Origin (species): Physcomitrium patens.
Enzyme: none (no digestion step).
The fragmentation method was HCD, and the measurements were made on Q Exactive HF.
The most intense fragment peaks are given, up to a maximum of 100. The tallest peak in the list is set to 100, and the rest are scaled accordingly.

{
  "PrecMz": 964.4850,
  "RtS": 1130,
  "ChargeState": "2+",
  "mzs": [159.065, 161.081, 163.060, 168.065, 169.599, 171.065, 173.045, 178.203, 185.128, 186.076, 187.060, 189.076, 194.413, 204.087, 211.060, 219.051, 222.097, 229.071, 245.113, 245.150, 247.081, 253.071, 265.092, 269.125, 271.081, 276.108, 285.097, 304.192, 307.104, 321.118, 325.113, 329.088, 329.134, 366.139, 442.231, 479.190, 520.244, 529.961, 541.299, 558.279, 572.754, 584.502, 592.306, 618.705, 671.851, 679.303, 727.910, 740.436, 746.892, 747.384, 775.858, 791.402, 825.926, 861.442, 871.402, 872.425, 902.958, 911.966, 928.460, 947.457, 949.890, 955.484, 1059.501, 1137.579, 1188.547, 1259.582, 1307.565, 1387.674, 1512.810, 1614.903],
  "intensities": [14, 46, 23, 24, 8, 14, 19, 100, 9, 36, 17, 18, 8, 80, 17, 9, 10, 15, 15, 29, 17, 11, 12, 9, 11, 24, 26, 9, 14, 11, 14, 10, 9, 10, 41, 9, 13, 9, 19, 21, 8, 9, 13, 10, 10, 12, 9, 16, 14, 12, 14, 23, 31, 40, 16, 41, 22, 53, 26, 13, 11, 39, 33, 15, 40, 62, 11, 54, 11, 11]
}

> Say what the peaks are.
592.31 y6
791.40 y8 +AQ
928.46 y9 +H
1059.50 y10 +M
1188.55 y11 +E
1259.58 y12 +A
1387.67 y13 +K
872.43 y16 2+ +EQV
185.13 b2 +LA
442.23 b4 +EQ
541.30 b5 +V
740.44 b7 +KA
1137.58 b10 +EMH
746.89 b13 2+ +AQR
825.93 b15 2+ +SA
861.44 b16 2+ +A
911.97 b17 2+ +T
902.96 b17-H2O 2+
955.48 p-H2O 2+

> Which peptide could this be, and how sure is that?
LAEQVKAEMHAQRSAATS
How sure: confident